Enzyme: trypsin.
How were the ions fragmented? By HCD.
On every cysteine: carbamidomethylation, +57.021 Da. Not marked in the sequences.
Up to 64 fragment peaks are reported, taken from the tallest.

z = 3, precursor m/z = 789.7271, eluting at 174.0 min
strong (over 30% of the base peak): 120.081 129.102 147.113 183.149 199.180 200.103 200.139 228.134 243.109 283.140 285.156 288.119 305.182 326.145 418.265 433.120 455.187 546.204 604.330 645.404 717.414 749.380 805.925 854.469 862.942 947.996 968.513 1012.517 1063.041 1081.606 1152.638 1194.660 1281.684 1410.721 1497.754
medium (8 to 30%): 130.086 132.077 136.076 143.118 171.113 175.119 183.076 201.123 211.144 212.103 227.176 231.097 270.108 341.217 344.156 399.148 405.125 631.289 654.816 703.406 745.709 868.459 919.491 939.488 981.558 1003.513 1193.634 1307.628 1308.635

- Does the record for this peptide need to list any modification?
  Yes. On the peptide: carbamylation on the N-terminus.

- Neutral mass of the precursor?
  Result 2366.159 Da; calc: (m/z − 1.00728) × 3.

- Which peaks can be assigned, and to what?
  147.113 (y1 +K); 305.182 (y3 +GT); 418.265 (y4 +I); 604.330 (y6 +GE); 717.414 (y7 +L); 854.469 (y8 +H); 968.513 (y9 +N); 1081.606 (y10 +L); 1152.638 (y11 +A); 1281.684 (y12 +E); 1410.721 (y13 +E); 1497.754 (y14 +S); 749.380 (y14(2+)); 805.925 (y15(2+) +I); 862.942 (y16(2+) +N); 919.491 (y17(2+) +I); 947.996 (y18(2+) +G); 1012.517 (y19(2+) +E); 1063.041 (y20(2+) +T); 243.109 (b2 +(carb)-AQ); 344.156 (b3 +T); 129.102 (y1-18); 130.086 (y1-17); 201.123 (y4-17(2+)); 939.488 (y18-17(2+)); 1003.513 (y19-18(2+)); 326.145 (b3-18); 455.187 (b4-18); 143.118 (int. GI-28); 171.113 (int. GI); 200.139 (int. IN-28); 228.134 (int. IN); 231.097 (int. TE); 270.108 (int. TEG-18); 285.156 (int. GIN); 288.119 (int. TEG); 341.217 (int. INI)

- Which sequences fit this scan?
  (carb)-AQTEGINISEEALNHLGEIGTK (confident, 99%)

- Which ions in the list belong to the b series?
  b2 and b3.